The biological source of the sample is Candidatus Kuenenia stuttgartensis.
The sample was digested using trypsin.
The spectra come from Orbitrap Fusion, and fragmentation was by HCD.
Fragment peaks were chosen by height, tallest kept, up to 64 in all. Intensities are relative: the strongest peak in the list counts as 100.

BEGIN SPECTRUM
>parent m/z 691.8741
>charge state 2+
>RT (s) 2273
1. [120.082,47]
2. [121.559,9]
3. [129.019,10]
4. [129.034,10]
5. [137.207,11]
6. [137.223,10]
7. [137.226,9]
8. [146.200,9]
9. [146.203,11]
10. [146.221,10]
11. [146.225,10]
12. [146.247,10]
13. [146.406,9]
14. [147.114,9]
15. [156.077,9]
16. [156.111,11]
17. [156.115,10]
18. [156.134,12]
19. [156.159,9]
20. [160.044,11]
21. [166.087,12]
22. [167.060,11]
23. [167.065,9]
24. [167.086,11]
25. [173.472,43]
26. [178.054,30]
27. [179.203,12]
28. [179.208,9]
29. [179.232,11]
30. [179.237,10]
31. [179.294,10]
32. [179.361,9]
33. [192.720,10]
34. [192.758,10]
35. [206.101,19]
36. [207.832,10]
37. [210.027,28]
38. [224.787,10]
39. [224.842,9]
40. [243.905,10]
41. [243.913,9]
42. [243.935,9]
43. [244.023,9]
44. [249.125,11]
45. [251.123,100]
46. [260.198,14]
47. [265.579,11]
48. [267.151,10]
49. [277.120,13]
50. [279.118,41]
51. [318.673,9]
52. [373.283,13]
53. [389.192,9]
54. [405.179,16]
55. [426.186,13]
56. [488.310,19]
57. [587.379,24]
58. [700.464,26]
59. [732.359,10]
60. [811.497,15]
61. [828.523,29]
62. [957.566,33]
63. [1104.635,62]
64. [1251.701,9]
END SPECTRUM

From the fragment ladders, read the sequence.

The precursor is at m/z 691.8741, its charge is 2+, and its neutral mass is 1381.734 Da.

y-ion ladder, read starting at the C-terminus, from H2O plus a proton (19.018):
y1 147.114: +128.096 = K
y2 260.198: +113.084 = L/I
y3 373.283: +113.085 = L/I
y4 488.310: +115.027 = D
y5 587.379: +99.069 = V
y6 700.464: +113.085 = L/I
y7 828.523: +128.059 = Q
y8 957.566: +129.043 = E
y9 1104.635: +147.069 = F
y10 1251.701: +147.066 = F
Step from the last y ion to MH+: 131.04 = M

Start at 1.007 (a proton) and follow the b series from the N-terminus:
b2 279.118: +278.111 = possibly F + M
b3 426.186: +147.068 = F

The matching sequence is MFFEQIVDILK, which has a calculated mass of 1381.732 Da. The ladders do not distinguish L from I.

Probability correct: 99%
Labelled peaks:
m/z 251.12: a2
m/z 1104.64: y9
m/z 120.08: F immonium
m/z 279.12: b2
m/z 957.57: y8
m/z 828.52: y7
m/z 700.46: y6
m/z 587.38: y5
m/z 488.31: y4
m/z 405.18: int FEQ
m/z 811.50: y7-NH3
m/z 260.20: y2
m/z 426.19: b3
m/z 277.12: int FE
m/z 373.28: y3
m/z 249.13: int FE-CO
m/z 1251.70: y10
m/z 147.11: y1